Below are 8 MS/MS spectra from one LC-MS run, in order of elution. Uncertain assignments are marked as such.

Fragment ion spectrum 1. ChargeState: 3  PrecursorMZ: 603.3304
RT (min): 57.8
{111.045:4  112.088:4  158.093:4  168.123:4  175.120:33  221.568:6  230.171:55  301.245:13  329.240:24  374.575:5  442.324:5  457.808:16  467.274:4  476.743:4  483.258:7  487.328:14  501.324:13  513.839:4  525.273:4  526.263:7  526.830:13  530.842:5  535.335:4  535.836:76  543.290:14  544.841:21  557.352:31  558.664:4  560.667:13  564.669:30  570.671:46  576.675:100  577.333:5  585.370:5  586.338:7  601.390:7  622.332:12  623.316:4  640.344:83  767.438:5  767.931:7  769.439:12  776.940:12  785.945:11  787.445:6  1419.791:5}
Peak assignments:
- y1 +R, 175.120
- y5, 543.290
- y6 +P, 640.344
- b1 +[TMT6plex]-V, 329.240
- b2 +L, 442.324
- b3 +D, 557.352
- b4^2 +K[TMT6plex], 457.808
- b5^2 +S, 501.324
- y1-NH3, 158.093
- y5-NH3, 526.263
- y6-H2O, 622.332
- y6-NH3, 623.316
- y9-H3PO4^2, 577.333
- b6-H3PO4^2, 535.836
- a1, 301.245
- precursor-H3PO4^3, 570.671
- R-NH3 immonium, 112.088
- whole tag, 230.171
Best candidate: [TMT6plex]-VLDK[TMT6plex]SS[Phospho]PPPSSR
Certainty: secure
Formula: C70[13C]8H133N18[15N]2O26P
Share of listed intensity explained: 58%

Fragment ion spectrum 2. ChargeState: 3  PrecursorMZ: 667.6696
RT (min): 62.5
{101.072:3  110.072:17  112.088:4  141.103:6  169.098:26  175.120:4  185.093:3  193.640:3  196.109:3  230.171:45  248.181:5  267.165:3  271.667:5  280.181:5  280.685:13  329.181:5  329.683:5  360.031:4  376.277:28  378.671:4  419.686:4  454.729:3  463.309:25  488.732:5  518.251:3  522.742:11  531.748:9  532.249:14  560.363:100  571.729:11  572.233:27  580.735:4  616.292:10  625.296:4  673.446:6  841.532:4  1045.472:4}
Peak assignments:
- y1 +K[TMT6plex], 376.277
- y2 +S, 463.309
- y3 +P, 560.363
- y3^2, 280.685
- y4 +L, 673.446
- y6 +PA, 841.532
- b1^2 +[TMT6plex]-R, 193.640
- b8^2, 580.735
- b3-H3PO4^2, 271.667
- b4-H3PO4^2, 329.181
- b5-H2O^2, 419.686
- b8-H3PO4^2, 531.748
- b8-H2O^2, 571.729
- PA-CO internal, 141.103
- PA internal, 169.098
- SP internal, 185.093
- R-NH3 immonium, 112.088
- whole tag, 230.171
Best candidate: [TMT6plex]-RSS[Phospho]DTC[Carbamidomethyl]GSPALPSK[TMT6plex]
Certainty: uncertain
Next best: [TMT6plex]-RS[Phospho]SDTC[Carbamidomethyl]GSPALPSK[TMT6plex] (outside chance)

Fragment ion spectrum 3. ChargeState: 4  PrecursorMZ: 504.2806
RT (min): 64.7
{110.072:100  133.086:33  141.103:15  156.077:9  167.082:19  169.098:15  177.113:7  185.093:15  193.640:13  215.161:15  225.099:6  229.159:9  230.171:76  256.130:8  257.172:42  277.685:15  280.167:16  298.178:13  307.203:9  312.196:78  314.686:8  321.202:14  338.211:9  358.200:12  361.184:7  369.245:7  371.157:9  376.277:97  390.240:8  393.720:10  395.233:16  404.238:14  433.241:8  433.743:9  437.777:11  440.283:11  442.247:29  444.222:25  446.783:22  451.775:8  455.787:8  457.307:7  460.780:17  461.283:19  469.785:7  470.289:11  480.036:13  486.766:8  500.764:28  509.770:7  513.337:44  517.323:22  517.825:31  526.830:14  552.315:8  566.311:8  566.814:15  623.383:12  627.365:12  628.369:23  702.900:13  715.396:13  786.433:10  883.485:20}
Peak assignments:
- y1 +K[TMT6plex], 376.277
- y2 +H, 513.337
- y2^2, 257.172
- y3 +D, 628.369
- y3^2, 314.686
- y4 +S, 715.396
- y4^2, 358.200
- y5 +A, 786.433
- y5^2, 393.720
- y6 +P, 883.485
- y6^2, 442.247
- b1^2 +[TMT6plex]-R, 193.640
- b2 +A, 457.307
- b2^2, 229.159
- b3^2 +P, 277.685
- b4^2 +S[Phospho], 361.184
- b7^2 +PSL, 509.770
- b8^2 +L, 566.311
- y6-H2O^2, 433.241
- b2-NH3, 440.283
- b4-H3PO4, 623.383
- b4-H3PO4^2, 312.196
- b6-H3PO4^2, 404.238
- b6-H2O^2, 444.222
- b7-H3PO4^2, 460.780
- b7-H2O^2, 500.764
- b8-H3PO4^2, 517.323
- AP-CO internal, 141.103
- PS-H2O internal, 167.082
- AP internal, 169.098
- PS internal, 185.093
- PAS internal, 256.130
- PSL-H2O internal, 280.167
- PSL internal, 298.178
- PASD internal, 371.157
- H immonium, 110.072
- whole tag, 230.171
- b7-H3PO4^2 iso1, 461.283
Best candidate: [TMT6plex]-RAPS[Phospho]PSLLPASDHK[TMT6plex]
Certainty: secure
Formula: C80[13C]8H147N22[15N]2O27P
Share of listed intensity explained: 73%

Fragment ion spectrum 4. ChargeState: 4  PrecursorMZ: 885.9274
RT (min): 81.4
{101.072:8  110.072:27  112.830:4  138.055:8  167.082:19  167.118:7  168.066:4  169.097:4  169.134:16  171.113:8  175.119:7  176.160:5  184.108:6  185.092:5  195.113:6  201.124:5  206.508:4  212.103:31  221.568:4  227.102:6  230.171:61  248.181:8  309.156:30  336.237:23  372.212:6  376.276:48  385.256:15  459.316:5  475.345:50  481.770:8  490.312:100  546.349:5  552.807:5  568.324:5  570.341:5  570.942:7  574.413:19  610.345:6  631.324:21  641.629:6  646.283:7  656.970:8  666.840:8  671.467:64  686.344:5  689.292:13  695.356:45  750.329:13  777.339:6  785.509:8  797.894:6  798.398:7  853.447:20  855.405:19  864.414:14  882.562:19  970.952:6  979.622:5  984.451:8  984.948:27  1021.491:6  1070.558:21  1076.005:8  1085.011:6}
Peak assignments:
- y1 +K[TMT6plex], 376.276
- y2 +V, 475.345
- y3 +V, 574.413
- y4 +P, 671.467
- y4^2, 336.237
- y5 +N, 785.509
- y6 +P, 882.562
- y7 +P, 979.622
- y7^2, 490.312
- b11-H3PO4^2, 864.414
- PP-CO internal, 167.118
- PN-CO internal, 184.108
- PP internal, 195.113
- PN internal, 212.103
- PPN internal, 309.156
- Q immonium, 101.072
- H immonium, 110.072
- whole tag, 230.171
Best candidate: [TMT6plex]-QK[TMT6plex]SNSQC[Carbamidomethyl]DS[Phospho]HDEEIS[Phospho]PTPPNPVVK[TMT6plex]
Certainty: outside chance
Next best: [TMT6plex]-QK[TMT6plex]SNS[Phospho]QC[Carbamidomethyl]DSHDEEIS[Phospho]PTPPNPVVK[TMT6plex] (outside chance); [TMT6plex]-QK[TMT6plex]S[Phospho]NSQC[Carbamidomethyl]DSHDEEIS[Phospho]PTPPNPVVK[TMT6plex] (outside chance); [TMT6plex]-QK[TMT6plex]SNSQC[Carbamidomethyl]DS[Phospho]HDEEISPT[Phospho]PPNPVVK[TMT6plex] (outside chance)

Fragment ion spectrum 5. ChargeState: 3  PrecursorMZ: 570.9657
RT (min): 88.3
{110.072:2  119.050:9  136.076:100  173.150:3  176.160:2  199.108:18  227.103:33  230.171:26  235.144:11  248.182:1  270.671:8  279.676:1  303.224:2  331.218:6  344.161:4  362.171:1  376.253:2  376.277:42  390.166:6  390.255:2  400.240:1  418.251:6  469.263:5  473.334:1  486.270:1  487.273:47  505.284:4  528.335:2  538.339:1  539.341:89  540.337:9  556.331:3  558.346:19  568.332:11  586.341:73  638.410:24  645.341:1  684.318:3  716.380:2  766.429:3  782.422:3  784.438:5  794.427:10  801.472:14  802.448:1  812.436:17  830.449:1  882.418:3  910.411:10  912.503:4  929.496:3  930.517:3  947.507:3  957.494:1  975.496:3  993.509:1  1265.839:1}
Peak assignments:
- y1 +K[TMT6plex], 376.277
- y2 +Y, 539.341
- y3 +V, 638.410
- y4 +Y, 801.472
- y5 +E, 930.517
- b1 +[TMT6plex]-T, 331.218
- b2 +S, 418.251
- b4 +S[Phospho]V, 684.318
- b6 +PE, 910.411
- y4-NH3, 784.438
- y5-H2O, 912.503
- y6-H2O^2, 505.284
- b2-H2O, 400.240
- b3-H3PO4, 487.273
- b4-H3PO4, 586.341
- b6-H3PO4, 812.436
- b7-H3PO4, 975.496
- a1, 303.224
- a2, 390.255
- a6, 882.418
- PE-CO internal, 199.108
- PE internal, 227.103
- PEY internal, 390.166
- Y immonium, 136.076
- whole tag, 230.171
Best candidate: [TMT6plex]-TSS[Phospho]VPEYVYK[TMT6plex]
Certainty: secure
Formula: C70[13C]8H122N13[15N]2O25P
Share of listed intensity explained: 81%

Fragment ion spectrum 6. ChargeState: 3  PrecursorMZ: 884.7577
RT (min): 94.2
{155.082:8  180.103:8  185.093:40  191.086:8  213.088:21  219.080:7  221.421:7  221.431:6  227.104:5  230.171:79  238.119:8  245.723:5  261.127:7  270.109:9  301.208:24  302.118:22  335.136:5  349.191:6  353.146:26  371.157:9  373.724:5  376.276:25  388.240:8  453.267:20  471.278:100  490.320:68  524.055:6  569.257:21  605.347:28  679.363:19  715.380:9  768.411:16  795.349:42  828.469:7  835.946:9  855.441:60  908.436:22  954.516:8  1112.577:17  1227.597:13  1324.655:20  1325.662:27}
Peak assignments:
- y1 +K[TMT6plex], 376.276
- y2 +N, 490.320
- y3 +D, 605.347
- y4 +Y, 768.411
- y5 +S, 855.441
- y6 +V, 954.516
- y8 +GT, 1112.577
- y9 +D, 1227.597
- y10 +P, 1324.655
- b1 +[TMT6plex]-A, 301.208
- b2 +S, 388.240
- b3 +T[Phospho], 569.257
- b5 +PE, 795.349
- b6 +I, 908.436
- b3-H3PO4, 471.278
- PD-CO internal, 185.093
- M[Oxidation]A-CO internal, 191.086
- PD internal, 213.088
- M[Oxidation]A internal, 219.080
- PE internal, 227.104
- IM[Oxidation] internal, 261.127
- PDG internal, 270.109
- TPDG internal, 371.157
- whole tag, 230.171
- y10 iso1, 1325.662
Best candidate: [TMT6plex]-AST[Phospho]PEIM[Oxidation]ATTPDGTVSYDNK[TMT6plex]
Certainty: probable
Formula: C104[13C]8H181N24[15N]2O43PS
Share of listed intensity explained: 80%

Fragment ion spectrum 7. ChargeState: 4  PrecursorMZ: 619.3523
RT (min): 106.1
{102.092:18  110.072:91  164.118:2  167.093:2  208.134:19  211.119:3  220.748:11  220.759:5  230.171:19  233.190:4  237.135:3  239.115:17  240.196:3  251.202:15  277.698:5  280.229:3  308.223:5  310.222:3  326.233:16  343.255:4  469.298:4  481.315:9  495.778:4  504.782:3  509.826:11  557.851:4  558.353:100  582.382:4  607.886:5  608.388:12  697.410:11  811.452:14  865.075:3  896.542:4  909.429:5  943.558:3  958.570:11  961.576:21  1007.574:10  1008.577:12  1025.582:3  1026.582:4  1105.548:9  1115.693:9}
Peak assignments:
- y5^2, 481.315
- y6^2 +G, 509.826
- y7 +P, 1115.693
- y7^2, 558.353
- y8^2 +V, 607.886
- b1 +[TMT6plex]-I, 343.255
- b6, 909.429
- b3-H3PO4, 469.298
- b4-H3PO4, 582.382
- b5-H3PO4, 697.410
- b6-H3PO4, 811.452
- b8-H3PO4, 1025.582
- b8-H2O, 1105.548
- TH-CO internal, 211.119
- HV internal, 237.135
- TH internal, 239.115
- H immonium, 110.072
- whole tag, 230.171
- b8-H3PO4 iso1, 1026.582
Best candidate: [TMT6plex]-IGS[Phospho]LDNITHVPGGGNK[TMT6plex]K[TMT6plex]
Certainty: secure
Formula: C97[13C]12H184N26[15N]3O33P
Share of listed intensity explained: 62%

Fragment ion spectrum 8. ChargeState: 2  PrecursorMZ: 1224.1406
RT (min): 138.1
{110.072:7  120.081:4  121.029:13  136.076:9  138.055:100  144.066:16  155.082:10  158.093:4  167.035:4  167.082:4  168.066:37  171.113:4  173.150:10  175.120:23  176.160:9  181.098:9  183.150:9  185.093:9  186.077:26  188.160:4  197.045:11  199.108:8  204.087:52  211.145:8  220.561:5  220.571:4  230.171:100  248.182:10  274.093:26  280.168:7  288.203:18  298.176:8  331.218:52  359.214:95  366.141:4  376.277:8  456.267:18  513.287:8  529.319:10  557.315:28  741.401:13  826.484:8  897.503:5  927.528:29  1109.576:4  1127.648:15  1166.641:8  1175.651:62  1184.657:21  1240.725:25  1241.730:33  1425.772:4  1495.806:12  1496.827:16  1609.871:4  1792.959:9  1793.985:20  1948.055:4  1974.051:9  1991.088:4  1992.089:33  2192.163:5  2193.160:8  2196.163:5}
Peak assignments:
- y1 +R, 175.120
- y2 +L, 288.203
- y8, 927.528
- y10 +SL, 1127.648
- y11 +I, 1240.725
- b1 +[TMT6plex]-E, 359.214
- b2 +P, 456.267
- b3 +T, 557.315
- b5 +PS, 741.401
- y1-NH3, 158.093
- y14-H3PO4, 1495.806
- y19-H3PO4, 1991.088
- b9-H3PO4, 1109.576
- a1, 331.218
- a3, 529.319
- PSI-H2O internal, 280.168
- PSI internal, 298.176
- whole tag, 230.171
- y11 iso1, 1241.730
Best candidate: [TMT6plex]-EPTPSIAS[Phospho]DISLPIATQELR
Certainty: probable
Next best: [TMT6plex]-EPTPS[Phospho]IASDISLPIATQELR (outside chance)
Formula: C101[13C]4H177N25[15N]O38P
Share of listed intensity explained: 44%

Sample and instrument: In terms of species, the sample is from Mus musculus. The sample: method: TMT labelled, phosphopeptide enrichment, LC-MS/MS. Digested with trypsin. Which fragmentation method? HCD.